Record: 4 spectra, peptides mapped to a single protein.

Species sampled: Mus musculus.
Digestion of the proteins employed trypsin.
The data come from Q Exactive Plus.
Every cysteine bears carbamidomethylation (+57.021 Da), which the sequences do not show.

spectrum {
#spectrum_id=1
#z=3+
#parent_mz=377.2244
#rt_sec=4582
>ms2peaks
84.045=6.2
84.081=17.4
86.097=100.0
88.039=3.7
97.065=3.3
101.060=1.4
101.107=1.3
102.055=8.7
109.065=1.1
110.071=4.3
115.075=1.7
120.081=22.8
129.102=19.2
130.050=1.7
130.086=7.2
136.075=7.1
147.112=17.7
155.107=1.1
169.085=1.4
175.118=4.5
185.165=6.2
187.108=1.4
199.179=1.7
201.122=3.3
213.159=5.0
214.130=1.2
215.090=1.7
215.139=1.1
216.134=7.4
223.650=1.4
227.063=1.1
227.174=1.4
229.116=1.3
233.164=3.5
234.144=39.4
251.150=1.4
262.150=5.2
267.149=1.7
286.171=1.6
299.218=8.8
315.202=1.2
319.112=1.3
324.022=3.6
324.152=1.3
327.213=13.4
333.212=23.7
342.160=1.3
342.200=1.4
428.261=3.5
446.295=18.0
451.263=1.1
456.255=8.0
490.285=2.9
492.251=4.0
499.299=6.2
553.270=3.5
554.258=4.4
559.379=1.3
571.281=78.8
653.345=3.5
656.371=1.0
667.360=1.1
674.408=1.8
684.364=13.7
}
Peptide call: RGIEDIIVSK
Estimated probability: 0.99
Ions assigned: {"84.05": "imm. E-18", "84.08": "imm. K-17", "86.10": "imm. L/I", "88.04": "imm. D", "101.11": "imm. K", "102.06": "imm. E", "129.10": "y1-18", "130.09": "y1-17", "147.11": "y1", "155.11": "b3-18(2+)", "185.17": "IV-28 internal", "187.11": "VS internal", "199.18": "II-28 internal", "201.12": "DI-28 internal", "213.16": "IV internal", "214.13": "b2", "215.14": "y4-17(2+)", "216.13": "y2-18", "223.65": "y4(2+)", "227.17": "II internal", "229.12": "DI internal", "234.14": "y2", "299.22": "a3", "315.20": "y3-18", "327.21": "b3", "333.21": "y3", "342.20": "DII internal", "428.26": "a4", "446.30": "y4", "456.26": "b4", "553.27": "b5-18", "554.26": "b5-17", "559.38": "y5", "571.28": "b5", "656.37": "a6", "674.41": "y6", "684.36": "b6"}

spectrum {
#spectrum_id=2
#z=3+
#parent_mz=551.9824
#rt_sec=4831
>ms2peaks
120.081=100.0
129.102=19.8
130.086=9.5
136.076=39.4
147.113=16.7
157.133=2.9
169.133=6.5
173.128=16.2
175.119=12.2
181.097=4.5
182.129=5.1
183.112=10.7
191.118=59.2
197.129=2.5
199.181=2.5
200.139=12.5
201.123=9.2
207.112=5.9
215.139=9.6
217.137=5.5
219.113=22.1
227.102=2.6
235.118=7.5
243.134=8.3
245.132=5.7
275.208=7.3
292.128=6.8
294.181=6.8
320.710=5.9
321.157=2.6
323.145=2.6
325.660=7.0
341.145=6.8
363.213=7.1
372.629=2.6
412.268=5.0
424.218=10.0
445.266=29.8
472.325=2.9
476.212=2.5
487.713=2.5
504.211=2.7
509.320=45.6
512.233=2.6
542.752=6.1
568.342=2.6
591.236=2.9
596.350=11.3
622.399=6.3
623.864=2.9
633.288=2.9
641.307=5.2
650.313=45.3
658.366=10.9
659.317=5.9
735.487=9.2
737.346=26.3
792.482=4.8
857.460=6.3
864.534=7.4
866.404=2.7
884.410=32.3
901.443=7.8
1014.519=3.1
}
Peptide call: QVYQASLELIPHKK
Estimated probability: 0.99
Ions assigned: {"129.10": "y1-18", "130.09": "y1-17", "136.08": "imm. Y", "147.11": "y1", "200.14": "a2", "275.21": "y2", "363.21": "PHK internal", "412.27": "y3", "509.32": "y4", "568.34": "y10(2+)", "622.40": "y5", "623.86": "y11-17(2+)", "659.32": "b6-18", "735.49": "y6", "864.53": "y7", "901.44": "b8-18", "1014.52": "b9-18"}

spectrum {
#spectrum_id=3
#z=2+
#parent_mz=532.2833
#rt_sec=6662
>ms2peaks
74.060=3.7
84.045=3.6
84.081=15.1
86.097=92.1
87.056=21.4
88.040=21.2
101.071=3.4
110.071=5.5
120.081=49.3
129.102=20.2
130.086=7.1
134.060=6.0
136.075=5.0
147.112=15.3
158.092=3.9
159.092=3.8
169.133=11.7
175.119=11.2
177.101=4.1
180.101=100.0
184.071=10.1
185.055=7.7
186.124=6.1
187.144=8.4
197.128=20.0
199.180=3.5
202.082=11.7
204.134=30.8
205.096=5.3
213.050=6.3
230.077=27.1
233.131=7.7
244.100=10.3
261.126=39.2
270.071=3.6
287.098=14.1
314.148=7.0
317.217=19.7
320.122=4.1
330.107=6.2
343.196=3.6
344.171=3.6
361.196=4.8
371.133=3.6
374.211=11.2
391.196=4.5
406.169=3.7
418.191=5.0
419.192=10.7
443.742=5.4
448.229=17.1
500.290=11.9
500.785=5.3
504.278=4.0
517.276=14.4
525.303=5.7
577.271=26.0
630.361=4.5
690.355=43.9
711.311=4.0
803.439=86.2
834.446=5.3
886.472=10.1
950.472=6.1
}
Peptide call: LM[+15.9949]LLESWR
Estimated probability: 0.99
Ions assigned: {"84.05": "imm. E-18", "86.10": "imm. L/I", "158.09": "y1-17", "159.09": "imm. W", "175.12": "y1", "197.13": "b2-64", "233.13": "a2", "261.13": "b2", "344.17": "y2-17", "361.20": "y2", "374.21": "b3", "448.23": "y3", "577.27": "y4", "690.36": "y5", "803.44": "y6", "886.47": "y7-64", "950.47": "y7"}

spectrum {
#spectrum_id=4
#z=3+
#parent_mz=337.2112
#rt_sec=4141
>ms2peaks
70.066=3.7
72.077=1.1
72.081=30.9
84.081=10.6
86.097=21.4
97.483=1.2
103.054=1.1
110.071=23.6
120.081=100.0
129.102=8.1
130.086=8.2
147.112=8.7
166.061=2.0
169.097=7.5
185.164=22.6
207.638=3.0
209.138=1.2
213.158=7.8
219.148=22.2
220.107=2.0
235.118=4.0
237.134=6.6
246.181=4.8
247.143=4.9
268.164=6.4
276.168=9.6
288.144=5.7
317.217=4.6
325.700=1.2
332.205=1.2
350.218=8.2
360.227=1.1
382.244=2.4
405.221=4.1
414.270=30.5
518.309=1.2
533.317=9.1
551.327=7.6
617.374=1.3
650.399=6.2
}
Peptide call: FVLVHPAVK
Estimated probability: 0.99
Ions assigned: {"70.07": "imm. P", "72.08": "imm. V", "84.08": "imm. K-17", "86.10": "imm. L/I", "110.07": "imm. H", "120.08": "imm. F", "129.10": "y1-18", "130.09": "y1-17", "147.11": "y1", "169.10": "PA internal", "185.16": "VL-28 internal", "207.64": "y4(2+)", "209.14": "VH-28 internal", "213.16": "VL internal", "219.15": "a2", "235.12": "HP internal", "237.13": "VH internal", "246.18": "y2", "247.14": "b2", "268.16": "PAV internal", "276.17": "y5(2+)", "317.22": "y3", "325.70": "y6(2+)", "350.22": "LVH internal", "360.23": "b3", "382.24": "y7(2+)", "405.22": "VHPA internal", "414.27": "y4", "551.33": "y5", "650.40": "y6"}

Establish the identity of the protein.
Crooked neck-like protein 1 (Crnkl1, P63154).

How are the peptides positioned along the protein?
FVLVHPAVK (208-216), RGIEDIIVSK (305-314), QVYQASLELIPHKK (395-408), LMLLESWR (591-598).

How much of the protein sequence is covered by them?
Coverage by residue: 41 of 690 (6%).